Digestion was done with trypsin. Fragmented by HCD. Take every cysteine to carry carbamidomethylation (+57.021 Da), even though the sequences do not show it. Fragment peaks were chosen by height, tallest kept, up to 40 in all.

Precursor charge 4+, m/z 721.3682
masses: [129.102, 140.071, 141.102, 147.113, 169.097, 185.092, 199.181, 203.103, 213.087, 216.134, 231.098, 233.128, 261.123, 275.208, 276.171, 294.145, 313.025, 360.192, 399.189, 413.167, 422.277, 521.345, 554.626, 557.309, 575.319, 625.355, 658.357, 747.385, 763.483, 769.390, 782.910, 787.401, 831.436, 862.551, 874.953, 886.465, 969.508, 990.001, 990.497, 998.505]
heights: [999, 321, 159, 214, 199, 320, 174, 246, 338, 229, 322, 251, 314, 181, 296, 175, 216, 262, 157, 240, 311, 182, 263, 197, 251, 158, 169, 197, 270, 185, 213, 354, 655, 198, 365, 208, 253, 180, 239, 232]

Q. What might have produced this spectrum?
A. ETVSKPYVTESPAEDSNWVNKVFKK (prob. 99%)

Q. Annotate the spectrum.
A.
- y1-H2O, 129.102
- y14++, 831.436
- y15++, 874.953
- b7-H2O, 787.401
- b2-H2O, 213.087
- b2, 231.098
- internal SP, 185.092
- internal PY, 261.123
- y3, 422.277
- internal FK, 276.171
- y6, 763.483
- y14+++, 554.626
- internal PYV, 360.192
- internal PY-CO, 233.128
- a2, 203.103
- internal PAED, 413.167
- y17++ 13C, 990.497
- internal SK, 216.134
- y1, 147.113
- y13++, 782.910
- b8-H2O, 886.465
- internal PA, 169.097
- y7, 862.551
- y12++, 747.385
- y4, 521.345
- y2, 275.208
- y17++, 990.001
- internal PA-CO, 141.102
- y10++, 625.355
- b4-H2O, 399.189

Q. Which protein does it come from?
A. Omega-hydroxyceramide transacylase (PNPLA1, Q8N8W4), residues 482 to 506.

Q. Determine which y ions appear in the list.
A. y1, y2, y3, y4, y6, y7, y10, y12, y13, y14, y15 and y17.

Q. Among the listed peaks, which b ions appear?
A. b2.